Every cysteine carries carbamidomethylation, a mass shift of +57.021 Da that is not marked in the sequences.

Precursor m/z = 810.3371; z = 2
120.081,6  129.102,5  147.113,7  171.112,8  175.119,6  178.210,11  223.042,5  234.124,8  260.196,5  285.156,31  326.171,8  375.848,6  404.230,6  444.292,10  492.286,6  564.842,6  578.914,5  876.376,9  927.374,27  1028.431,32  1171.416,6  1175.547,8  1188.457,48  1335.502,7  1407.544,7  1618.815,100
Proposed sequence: IGNFCTCCDMTLK (high, 99%)
Modifications: only the fixed ones
Mass error: -1.0 ppm
Explained intensity: 49%
Backbone bonds with an ion: 8 of 12
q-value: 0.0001
Protein match: Uncharacterized protein LOC113492256 (LOC113492256, A0A7E5VB19)
Protein positions: 475-487
Taxon: Trichoplusia ni
Observed mass: 1618.660 Da
Order not fixed by the main ion series: I1-G2, C7-D9, M10-T11
Explained peaks:
120.081,6 [imm. F]  129.102,5 [y1-H2O]  147.113,7 [y1]  171.112,8 [b2]  175.119,6 [?]  178.210,11 [?]  223.042,5 [?]  234.124,8 [?]  260.196,5 [y2]  285.156,31 [b3]  326.171,8 [?]  375.848,6 [?]  404.230,6 [?]  444.292,10 [?]  492.286,6 [y4]  564.842,6 [?]  578.914,5 [?]  876.376,9 [?]  927.374,27 [y7]  1028.431,32 [y8]  1171.416,6 [y9-NH3]  1175.547,8 [?]  1188.457,48 [y9]  1335.502,7 [y10]  1407.544,7 [?]  1618.815,100 [?]

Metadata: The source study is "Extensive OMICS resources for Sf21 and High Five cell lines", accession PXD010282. The study's record names Spodoptera frugiperda and Trichoplusia ni. The sample: strain: High Five; material: cells; extract: tryptic peptides, high pH reversed-phase prefractionated; method: MaxQuant Andromeda peak list, HCD FTMS. Peptides were generated by digestion with trypsin. Charge deconvolution was applied to those fragments whose charge was readable.